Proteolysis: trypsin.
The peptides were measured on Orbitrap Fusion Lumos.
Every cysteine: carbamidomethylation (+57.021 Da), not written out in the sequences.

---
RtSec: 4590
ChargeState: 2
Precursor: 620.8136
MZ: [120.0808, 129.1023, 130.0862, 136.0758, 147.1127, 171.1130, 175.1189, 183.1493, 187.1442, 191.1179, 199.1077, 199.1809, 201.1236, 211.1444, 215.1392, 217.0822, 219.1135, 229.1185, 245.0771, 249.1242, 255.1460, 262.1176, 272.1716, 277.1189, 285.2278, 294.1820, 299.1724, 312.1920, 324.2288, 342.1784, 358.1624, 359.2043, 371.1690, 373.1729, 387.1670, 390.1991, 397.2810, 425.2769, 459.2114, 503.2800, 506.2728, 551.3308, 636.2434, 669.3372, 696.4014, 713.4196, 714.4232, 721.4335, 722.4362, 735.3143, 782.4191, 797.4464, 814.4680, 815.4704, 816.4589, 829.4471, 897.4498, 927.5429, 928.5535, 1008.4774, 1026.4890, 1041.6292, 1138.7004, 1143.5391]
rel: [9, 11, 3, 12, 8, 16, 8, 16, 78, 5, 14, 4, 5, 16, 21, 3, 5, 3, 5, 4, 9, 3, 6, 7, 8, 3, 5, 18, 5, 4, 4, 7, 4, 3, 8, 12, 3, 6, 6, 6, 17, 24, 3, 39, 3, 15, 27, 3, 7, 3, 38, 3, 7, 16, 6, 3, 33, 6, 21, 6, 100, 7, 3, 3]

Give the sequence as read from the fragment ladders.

A neutral mass of 1239.613 Da follows from the precursor at m/z 620.8136 with charge 2+.

y ladder, starting at 19.018 for water plus a proton, read from the C-terminus:
y1 175.1189: +156.1011 = R
y2 272.1716: +97.0527 = P
y3 359.2043: +87.0327 = S
y4 506.2728: +147.0685 = F
y5 669.3372: +163.0644 = Y
y6 782.4191: +113.0819 = L/I
y7 897.4498: +115.0307 = D
y8 1026.4890: +129.0392 = E
Beyond the last y ion, up to the whole peptide (MH+): 214.13 = a gap that may be L/I + T (this step gives no order)

Series: b; read from: N-terminus; start: a proton (1.007):
b2 215.1392: +214.1319 = a gap that may be L/I + T (this step gives no order)
b4 459.2114: +244.0722 = a gap that may be D + E, or M(+15.99) + P (this step gives no order)

These steps get as far as [gap 214.1319]EDLYFSPR, leaving the gaps open. L is written for L/I.

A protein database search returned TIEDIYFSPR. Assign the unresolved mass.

The gap of 214.1319 is TI, calculated 214.132.
Its calculated mass is 1239.614 Da, and the precursor gives 1239.613.

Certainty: almost certain
Matched peaks: immonium F (120.08) | immonium Y (136.08) | y1 (175.12) | a2 (187.14) | int. DI-CO (201.12) | b2 (215.14) | int. ED-CO (217.08) | int. DI (229.12) | int. ED (245.08) | y2-NH3 (255.15) | y2 (272.17) | y3-NH3 (342.18) | int. IED (358.16) | y3 (359.20) | b4 (459.21) | y4 (506.27) | y5 (669.34) | y6 (782.42) | y7 (897.45) | y8-H2O (1008.48) | y8 (1026.49)
Likely co-fragmented peptide: TPIITPLINEK, charge 2, m/z 619.87; its peaks: y1 (147.11) | b2 (199.11) | b3 (312.19) | y3 (390.20) | b4 (425.28) | y4 (503.28) | y6 (713.42) | y7 (814.47)